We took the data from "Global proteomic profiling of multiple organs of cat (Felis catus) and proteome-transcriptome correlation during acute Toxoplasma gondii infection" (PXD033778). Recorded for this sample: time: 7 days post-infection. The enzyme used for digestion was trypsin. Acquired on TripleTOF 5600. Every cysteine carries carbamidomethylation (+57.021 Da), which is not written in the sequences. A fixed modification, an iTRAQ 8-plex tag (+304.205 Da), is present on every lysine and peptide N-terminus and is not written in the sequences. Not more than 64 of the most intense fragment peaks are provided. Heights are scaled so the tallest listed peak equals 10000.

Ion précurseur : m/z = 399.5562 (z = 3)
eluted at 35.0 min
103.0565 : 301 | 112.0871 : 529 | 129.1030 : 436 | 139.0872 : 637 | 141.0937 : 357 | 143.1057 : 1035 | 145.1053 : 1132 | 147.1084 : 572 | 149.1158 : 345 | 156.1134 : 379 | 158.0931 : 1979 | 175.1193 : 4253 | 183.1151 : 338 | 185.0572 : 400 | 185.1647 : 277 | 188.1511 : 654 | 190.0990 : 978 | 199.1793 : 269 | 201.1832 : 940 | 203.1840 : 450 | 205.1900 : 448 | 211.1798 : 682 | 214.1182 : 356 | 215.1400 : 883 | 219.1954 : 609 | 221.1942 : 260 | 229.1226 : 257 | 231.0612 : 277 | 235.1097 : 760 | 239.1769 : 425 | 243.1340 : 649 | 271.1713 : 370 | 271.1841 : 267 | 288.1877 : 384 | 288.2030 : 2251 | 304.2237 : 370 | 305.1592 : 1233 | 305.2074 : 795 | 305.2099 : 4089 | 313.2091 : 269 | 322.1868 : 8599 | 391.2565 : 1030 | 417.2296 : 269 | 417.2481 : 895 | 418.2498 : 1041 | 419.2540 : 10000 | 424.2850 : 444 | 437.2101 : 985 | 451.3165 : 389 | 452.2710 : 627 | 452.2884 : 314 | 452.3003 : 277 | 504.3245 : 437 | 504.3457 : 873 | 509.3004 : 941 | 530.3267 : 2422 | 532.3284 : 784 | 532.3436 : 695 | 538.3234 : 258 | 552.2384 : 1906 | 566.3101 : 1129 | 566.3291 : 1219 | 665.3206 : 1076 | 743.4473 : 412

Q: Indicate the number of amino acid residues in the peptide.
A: The peptide has 7 residues.

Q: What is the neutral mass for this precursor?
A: 1195.647 Da, which is the difference m/z − 1.00728 multiplied by 3.

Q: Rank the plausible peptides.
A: NILDDFR
Estimated probability: 99%
Could also be: none in contention

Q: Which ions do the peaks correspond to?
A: 112.0871 -> R-NH3 immonium; 158.0931 -> y1-NH3; 175.1193 -> y1; 231.0612 -> internal-DD; 305.1592 -> y2-NH3; 305.2099 -> tag ion; 322.1868 -> y2; 391.2565 -> a1; 419.2540 -> b1; 437.2101 -> y3; 504.3457 -> a2; 532.3436 -> b2; 552.2384 -> y4; 665.3206 -> y5